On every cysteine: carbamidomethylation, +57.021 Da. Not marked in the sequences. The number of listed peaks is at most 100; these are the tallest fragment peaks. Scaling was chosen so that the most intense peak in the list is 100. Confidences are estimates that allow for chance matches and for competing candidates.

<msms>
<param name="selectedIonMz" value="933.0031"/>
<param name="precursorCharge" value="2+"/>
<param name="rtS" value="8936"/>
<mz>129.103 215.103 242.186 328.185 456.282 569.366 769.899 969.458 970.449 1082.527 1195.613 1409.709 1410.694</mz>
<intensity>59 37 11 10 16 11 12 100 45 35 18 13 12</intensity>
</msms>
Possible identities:
  DVLKDVLLPWYNAYR, fairly confident
Mods: none
Molecular formula: C89H133N21O23
Monoisotopic mass: 1863.9883 Da
Error: +1.8 ppm
Matched intensity: 63%
Bond coverage: 6 of 14
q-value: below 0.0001
From protein: Isoleucine--tRNA ligase, cytoplasmic (IARS1, P41252)
Residues: 647-661
Neutral mass: 1863.992 Da
Stretches of unproven order: D1-V2, D5-V6, P9-R15
Marked peaks: 215.10 -> b2; 242.19 -> internal-LK; 328.19 -> b3; 456.28 -> b4; 969.46 -> y7; 1082.53 -> y8; 1195.61 -> y9; 1409.71 -> y11

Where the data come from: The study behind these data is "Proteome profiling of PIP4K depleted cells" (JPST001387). Sample organism: Homo sapiens. Conditions of this sample: strain: U2OS; material: cells. The enzyme used for digestion was trypsin. MS instrument: Q Exactive.